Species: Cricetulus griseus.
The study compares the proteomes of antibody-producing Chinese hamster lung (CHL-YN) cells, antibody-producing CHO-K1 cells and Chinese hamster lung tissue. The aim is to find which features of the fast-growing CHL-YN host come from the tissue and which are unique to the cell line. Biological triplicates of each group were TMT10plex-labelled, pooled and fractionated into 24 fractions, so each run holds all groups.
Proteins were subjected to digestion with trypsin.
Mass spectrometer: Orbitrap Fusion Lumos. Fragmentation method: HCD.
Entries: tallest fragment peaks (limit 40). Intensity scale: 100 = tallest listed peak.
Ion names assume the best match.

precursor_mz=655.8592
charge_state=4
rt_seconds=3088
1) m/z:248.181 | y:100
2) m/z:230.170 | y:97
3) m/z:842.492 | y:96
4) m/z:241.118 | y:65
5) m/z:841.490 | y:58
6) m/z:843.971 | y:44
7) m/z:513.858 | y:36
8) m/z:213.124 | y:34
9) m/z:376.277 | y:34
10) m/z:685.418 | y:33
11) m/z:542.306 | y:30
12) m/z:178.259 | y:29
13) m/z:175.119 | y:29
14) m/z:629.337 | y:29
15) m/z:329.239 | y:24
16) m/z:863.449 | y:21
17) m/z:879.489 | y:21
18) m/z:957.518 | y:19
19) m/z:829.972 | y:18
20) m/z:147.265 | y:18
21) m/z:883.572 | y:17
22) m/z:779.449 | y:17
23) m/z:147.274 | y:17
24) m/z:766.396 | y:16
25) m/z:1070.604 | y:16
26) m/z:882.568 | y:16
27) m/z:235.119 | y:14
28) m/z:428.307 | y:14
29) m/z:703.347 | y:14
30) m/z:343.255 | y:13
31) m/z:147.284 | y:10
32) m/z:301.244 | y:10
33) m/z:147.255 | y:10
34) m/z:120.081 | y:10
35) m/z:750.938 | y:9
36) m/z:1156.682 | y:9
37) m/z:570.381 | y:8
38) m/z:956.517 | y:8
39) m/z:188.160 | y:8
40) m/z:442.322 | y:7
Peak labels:
y(1) +R	175.119
y(5)	542.306
y(6) +S	629.337
y(7) +H	766.396
y(8) +P	863.449
b(1) +[TMT6plex]-V	329.239
b(2) +L	442.322
b(3) +Q	570.381
b(5)^2+ +VK[TMT6plex]	513.858
b(8)^2+ +PMD	685.418
b(9)^2+ +M	750.938
b(10)^2+ +G	779.449
b(11)^2+ +E	843.971
b(12)^2+ +A	879.489
a(1)	301.244
whole tag	230.170
Plausible peptides:
  [TMT6plex]-VLQVK[TMT6plex]PMDMGEAPHSPQAAR	very high, 99%
Calculated monoisotopic mass: 2619.4031 Da
Explained intensity: 40%
Cleavages seen: 13 of 19